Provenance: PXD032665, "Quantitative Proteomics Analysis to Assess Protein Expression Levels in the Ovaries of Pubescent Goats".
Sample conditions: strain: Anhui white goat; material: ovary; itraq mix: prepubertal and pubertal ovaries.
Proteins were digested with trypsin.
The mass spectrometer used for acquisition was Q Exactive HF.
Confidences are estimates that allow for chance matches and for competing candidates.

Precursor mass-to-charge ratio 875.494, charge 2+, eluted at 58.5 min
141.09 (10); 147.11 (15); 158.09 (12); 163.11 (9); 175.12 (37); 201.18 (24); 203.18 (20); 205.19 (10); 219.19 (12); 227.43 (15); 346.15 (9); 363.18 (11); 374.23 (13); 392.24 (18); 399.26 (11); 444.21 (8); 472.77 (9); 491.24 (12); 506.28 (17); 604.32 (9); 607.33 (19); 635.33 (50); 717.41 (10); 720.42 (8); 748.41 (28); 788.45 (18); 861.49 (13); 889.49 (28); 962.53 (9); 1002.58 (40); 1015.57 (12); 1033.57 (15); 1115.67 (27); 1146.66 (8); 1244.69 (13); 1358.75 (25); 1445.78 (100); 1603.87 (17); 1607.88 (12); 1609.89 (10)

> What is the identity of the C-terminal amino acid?
Arginine, R.

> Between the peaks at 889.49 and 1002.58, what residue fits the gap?
Peak-to-peak difference 113.09; matches leucine or isoleucine (L/I), residue mass 113.08.

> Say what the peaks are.
mz,ion
175.12,y1 +R
363.18,y3 +GM
491.24,y4 +Q
604.32,y5 +I
717.41,y6 +I
788.45,y7 +A
889.49,y8 +T
1002.58,y9 +L
1115.67,y10 +I
1244.69,y11 +E
1358.75,y12 +N
392.24,b1 +[iTRAQ8plex]-S
506.28,b2 +N
635.33,b3 +E
748.41,b4 +I
861.49,b5 +L
962.53,b6 +T
1033.57,b7 +A
1146.66,b8 +I
158.09,y1-NH3
346.15,y3-NH3
1015.57,b7-H2O
607.33,a3
720.42,a4
399.26,int(ILTA)

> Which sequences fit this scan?
[iTRAQ8plex]-SNEILTAIIQGMR (almost certain, 99%)

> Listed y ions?
y1, y3, y4, y5, y6, y7, y8, y9, y10, y11 and y12.

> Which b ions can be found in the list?
b1, b2, b3, b4, b5, b6, b7 and b8.